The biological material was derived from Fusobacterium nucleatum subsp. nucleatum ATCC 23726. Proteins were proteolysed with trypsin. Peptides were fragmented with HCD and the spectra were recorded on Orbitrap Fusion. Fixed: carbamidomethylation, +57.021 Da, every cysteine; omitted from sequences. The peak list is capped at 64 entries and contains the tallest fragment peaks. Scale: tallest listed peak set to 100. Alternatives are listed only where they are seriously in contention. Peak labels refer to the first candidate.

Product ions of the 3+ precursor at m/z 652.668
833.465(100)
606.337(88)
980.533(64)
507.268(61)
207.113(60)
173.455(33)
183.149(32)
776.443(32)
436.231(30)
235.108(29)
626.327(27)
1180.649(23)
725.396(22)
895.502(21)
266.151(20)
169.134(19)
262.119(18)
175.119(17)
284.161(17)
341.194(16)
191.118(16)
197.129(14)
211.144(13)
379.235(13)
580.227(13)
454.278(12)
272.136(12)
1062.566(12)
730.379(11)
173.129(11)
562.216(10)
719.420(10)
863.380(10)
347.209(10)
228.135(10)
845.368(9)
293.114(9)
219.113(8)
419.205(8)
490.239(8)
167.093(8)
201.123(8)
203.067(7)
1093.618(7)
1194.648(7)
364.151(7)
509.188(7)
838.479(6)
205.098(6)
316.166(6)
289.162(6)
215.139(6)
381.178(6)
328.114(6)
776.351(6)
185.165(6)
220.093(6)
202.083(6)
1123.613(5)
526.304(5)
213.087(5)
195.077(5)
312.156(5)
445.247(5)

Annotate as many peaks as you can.
175.119 = y1; 289.162 = y2; 436.231 = y3; 507.268 = y4; 606.337 = y5; 719.420 = y6; 776.443 = y7; 833.465 = y8; 980.533 = y9; 1093.618 = y10; 1180.649 = y11; 235.108 = b2; 364.151 = b3; 580.227 = b5; 776.351 = b7; 863.380 = b8; 272.136 = y2-NH3; 419.205 = y3-NH3; 490.239 = y4-NH3; 562.216 = b5-H2O; 845.368 = b8-H2O; 207.113 = a2; 169.134 = int(PV-CO); 173.129 = int(SI-CO); 191.118 = int(AF-CO); 197.129 = int(PV); 201.123 = int(SI); 205.098 = int(FG); 213.087 = int(DP); 219.113 = int(AF); 228.135 = int(GGI); 262.119 = int(FN); 266.151 = int(PVS-H2O); 284.161 = int(PVS); 293.114 = int(YE); 312.156 = int(DPV); 509.188 = int(YETD)

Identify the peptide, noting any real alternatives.
AYETDPVSIFGGIVAFNR (confidence 0.99)

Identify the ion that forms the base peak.
At m/z 833.465: y8, corresponding to the last 8 residues (GGIVAFNR), charge 1+.

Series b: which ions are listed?
b2, b3, b5, b7 and b8.